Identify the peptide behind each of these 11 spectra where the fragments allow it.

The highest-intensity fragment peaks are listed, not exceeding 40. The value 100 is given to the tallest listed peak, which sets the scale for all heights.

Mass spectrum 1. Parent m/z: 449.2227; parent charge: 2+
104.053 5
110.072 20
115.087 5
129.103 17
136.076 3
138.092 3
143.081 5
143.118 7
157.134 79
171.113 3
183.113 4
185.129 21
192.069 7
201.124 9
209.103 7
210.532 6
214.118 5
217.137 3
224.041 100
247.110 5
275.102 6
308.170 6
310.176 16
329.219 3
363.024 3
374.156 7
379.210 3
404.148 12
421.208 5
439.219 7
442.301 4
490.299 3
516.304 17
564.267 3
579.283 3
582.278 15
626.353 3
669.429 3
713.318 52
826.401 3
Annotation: 310.18: y2, 439.22: y3, 582.28: y4, 713.32: y5, 826.40: y6, 185.13: b2, 129.10: y1-H2O, 421.21: y3-H2O, 564.27: y4-H2O, 157.13: a2, 404.15: internal ME(+14.02)E, 104.05: Imm-M, 136.08: Imm-Y
Possible sequences:
1. ALME(+14.02)EYK [high]
Precursor mass error: -0.6 ppm; Bond coverage: 5 of 6; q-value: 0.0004; Residues whose order the peaks leave open: Y6-K7

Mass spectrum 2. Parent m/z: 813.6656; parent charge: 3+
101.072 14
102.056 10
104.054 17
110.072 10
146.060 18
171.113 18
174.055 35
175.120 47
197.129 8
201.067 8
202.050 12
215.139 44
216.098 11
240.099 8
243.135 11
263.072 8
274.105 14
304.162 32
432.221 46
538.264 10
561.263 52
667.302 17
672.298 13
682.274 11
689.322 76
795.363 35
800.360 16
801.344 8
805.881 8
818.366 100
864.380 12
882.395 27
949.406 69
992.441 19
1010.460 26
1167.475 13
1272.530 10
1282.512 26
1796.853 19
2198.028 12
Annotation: 175.12: y1, 304.16: y2, 432.22: y3, 561.26: y4, 689.32: y5, 818.37: y6, 949.41: y7, 1167.48: y8, 1282.51: y9, 171.11: b2, 538.26: b5, 667.30: b6, 795.36: b8, 882.40: b9, 1010.46: b10, 672.30: y5-NH3, 800.36: y6-H2O, 801.34: y6-NH3, 864.38: b9-H2O, 992.44: b10-H2O, 216.10: internal SQ, 263.07: internal M(+15.99)D, 101.07: Imm-Q, 102.06: Imm-E, 104.05: Imm-M, 110.07: Imm-H
Possible sequences:
1. IGETHEGASQM(+15.99)DW(+31.99)MEQEQER [high]
Precursor mass error: -0.0 ppm; Bond coverage: 15 of 19; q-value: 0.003; Residues whose order the peaks leave open: I1-G2, E3-H5, G7-A8

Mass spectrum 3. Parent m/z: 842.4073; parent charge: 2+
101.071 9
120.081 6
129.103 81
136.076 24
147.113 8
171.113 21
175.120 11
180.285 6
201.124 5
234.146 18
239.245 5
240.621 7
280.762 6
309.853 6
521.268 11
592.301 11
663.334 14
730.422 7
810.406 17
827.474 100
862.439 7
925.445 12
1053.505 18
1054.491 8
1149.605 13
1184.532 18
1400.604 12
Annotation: 521.27: y5, 592.30: y6, 663.33: y7, 810.41: y8, 925.45: y9, 1053.51: y10, 1184.53: y11, 1400.60: y13, 171.11: b2, 101.07: Imm-Q, 120.08: Imm-F
Possible sequences:
1. VALSEMQDFAAGTSSR(+14.02) [low]

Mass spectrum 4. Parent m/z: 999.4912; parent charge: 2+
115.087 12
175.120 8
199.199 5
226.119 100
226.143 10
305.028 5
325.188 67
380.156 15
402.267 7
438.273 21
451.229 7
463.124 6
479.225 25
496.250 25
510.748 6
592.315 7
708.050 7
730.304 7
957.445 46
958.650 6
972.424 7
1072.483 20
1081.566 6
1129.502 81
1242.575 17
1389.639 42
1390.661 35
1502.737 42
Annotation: 175.12: y1, 957.45: y8, 1072.48: y9, 1129.50: y10, 1242.58: y11, 1389.64: y12, 1502.74: y13, 496.25: b5, 380.16: b4-NH3, 479.23: b5-NH3, 592.32: b6-NH3, 226.12: internal PQ, 325.19: internal PQV, 438.27: internal PQVI
Possible sequences:
1. GNPQVIFIGN(+0.98)NISSSYMR [moderate]
2. GNPQVIFIGNN(+0.98)ISSSYMR [very low]
The peaks do not settle the modification site.

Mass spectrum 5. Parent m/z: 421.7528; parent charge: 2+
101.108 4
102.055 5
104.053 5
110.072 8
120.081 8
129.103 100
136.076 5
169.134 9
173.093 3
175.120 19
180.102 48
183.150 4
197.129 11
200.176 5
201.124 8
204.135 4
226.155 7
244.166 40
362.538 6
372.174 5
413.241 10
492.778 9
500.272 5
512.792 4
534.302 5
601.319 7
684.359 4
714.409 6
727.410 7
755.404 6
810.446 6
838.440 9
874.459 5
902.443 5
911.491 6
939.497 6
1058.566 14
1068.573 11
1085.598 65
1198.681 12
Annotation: nothing assigned
Possible sequences: unidentified

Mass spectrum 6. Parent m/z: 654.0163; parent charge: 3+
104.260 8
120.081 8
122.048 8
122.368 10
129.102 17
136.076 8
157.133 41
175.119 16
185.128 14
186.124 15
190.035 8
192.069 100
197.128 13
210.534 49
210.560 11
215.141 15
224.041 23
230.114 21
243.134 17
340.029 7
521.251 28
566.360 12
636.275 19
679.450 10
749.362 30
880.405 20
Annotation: 175.12: y1, 521.25: y4, 636.28: y5, 749.36: y6, 880.41: y7, 185.13: b2, 566.36: b6, 679.45: b7, 157.13: a2
Possible sequences:
1. ALGKPVITATQMLDSMQR [high]
Precursor mass error: -0.6 ppm; Bond coverage: 8 of 17; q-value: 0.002; Residues whose order the peaks leave open: A1-L2, G3-V6, T8-Q11, S15-Q17

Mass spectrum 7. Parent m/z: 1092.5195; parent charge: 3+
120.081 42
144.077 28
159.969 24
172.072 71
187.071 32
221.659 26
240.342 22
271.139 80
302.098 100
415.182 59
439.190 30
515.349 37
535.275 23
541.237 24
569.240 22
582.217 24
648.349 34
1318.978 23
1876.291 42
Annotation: 187.07: b2, 302.10: b3
Possible sequences:
1. GEDAQETQELSARMN(+0.98)EATAQLRETQAQLR [very low]
2. GEDAQETQELSARMNEATAQ(+0.98)LRETQAQLR [very low]
3. GEDAQETQ(+0.98)ELSARMNEATAQLRETQAQLR [very low]
4. GEDAQ(+0.98)ETQELSARMNEATAQLRETQAQLR [very low]

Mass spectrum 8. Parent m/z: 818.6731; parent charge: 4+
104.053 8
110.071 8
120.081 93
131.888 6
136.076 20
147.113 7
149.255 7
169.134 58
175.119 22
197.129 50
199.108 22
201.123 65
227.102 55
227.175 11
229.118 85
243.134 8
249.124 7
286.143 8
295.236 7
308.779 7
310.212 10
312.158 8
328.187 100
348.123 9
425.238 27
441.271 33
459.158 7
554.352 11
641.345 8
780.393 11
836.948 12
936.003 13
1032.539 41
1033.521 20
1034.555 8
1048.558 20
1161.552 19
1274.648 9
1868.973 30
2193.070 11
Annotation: 147.11: y1, 1032.54: y9, 1161.55: y10, 780.39: y14++, 836.95: y15++, 1868.97: y17, 229.12: b2, 328.19: b3, 441.27: b4, 554.35: b5, 1274.65: b11, 201.12: a2, 169.13: internal PV-CO, 197.13: internal PV, 199.11: internal PE-CO, 227.10: internal PE, 227.18: internal IL, 243.13: internal LE, 310.21: internal PVI, 348.12: internal ESM, 425.24: internal PVID, 104.05: Imm-M, 120.08: Imm-F
Possible sequences:
1. DLVILESMEFPEPVIDVAIEP(+15.99)KSKADQDK [very low]

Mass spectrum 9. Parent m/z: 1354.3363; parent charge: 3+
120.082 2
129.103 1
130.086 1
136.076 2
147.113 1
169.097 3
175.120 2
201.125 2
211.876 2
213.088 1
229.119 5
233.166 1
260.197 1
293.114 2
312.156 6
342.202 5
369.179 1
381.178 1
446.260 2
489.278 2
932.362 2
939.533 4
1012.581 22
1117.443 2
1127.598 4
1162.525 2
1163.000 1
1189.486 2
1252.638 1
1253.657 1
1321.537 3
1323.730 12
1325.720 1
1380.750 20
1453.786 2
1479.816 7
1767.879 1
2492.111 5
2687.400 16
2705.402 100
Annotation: 175.12: y1, 489.28: y4, 1012.58: y9, 1127.60: y10, 1323.73: y12, 1380.75: y13, 1479.82: y14, 229.12: b2, 342.20: b3, 201.13: a2, 312.16: internal PVD, 369.18: internal GPVD, 120.08: Imm-F, 136.08: Imm-Y
Possible sequences:
1. DLLYEC[+71.0371]YETFYHPSNM[+15.9949]LLFIVGPVDPEAIISQVR selected as M+2 [moderate]
2. DLLYEC[+71.0371]YETFYH[+15.9949]PSNMLLFIVGPVDPEAIISQVR selected as M+2 [very low]
3. DLLYEC[+71.0371]YETFYHPSN[+0.9840]M[+15.9949]LLFIVGPVDPEAIISQVR selected as M+1 [very low]

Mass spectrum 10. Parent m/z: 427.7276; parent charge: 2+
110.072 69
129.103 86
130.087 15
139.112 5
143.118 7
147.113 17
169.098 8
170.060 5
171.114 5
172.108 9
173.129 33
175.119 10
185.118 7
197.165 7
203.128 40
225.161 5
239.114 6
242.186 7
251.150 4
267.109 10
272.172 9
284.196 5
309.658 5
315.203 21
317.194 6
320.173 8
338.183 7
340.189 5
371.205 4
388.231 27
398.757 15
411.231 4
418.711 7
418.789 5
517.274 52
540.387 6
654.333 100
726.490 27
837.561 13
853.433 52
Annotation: 317.19: y3, 388.23: y4, 517.27: y5, 654.33: y6, 338.18: b3, 172.11: y1-NH3, 371.21: y4-NH3, 320.17: b3-H2O, 173.13: a2, 239.11: internal HE-CO, 251.15: internal LH, 267.11: internal HE, 110.07: Imm-H
Possible sequences:
1. SLHEAGAR(+14.02) [moderate]

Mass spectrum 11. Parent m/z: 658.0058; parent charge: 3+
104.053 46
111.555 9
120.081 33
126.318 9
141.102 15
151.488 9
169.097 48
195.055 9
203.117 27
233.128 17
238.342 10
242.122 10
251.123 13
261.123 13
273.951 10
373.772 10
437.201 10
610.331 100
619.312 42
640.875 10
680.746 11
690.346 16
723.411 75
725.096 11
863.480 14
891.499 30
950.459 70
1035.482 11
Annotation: 619.31: y5, 690.35: y6, 950.46: y8, 610.33: b6, 723.41: b7, 891.50: b9, 141.10: internal PA-CO, 169.10: internal PA, 233.13: internal PY-CO, 261.12: internal PY, 104.05: Imm-M
Possible sequences:
1. RLAGPDIPAMPYAPTME(+14.02)K [very low]

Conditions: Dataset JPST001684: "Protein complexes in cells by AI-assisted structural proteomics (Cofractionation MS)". Source species: Bacillus subtilis subsp. subtilis str. 168. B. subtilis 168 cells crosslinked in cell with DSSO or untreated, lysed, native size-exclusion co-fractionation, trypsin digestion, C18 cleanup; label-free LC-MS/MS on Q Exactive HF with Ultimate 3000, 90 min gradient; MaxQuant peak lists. Proteolysis: trypsin.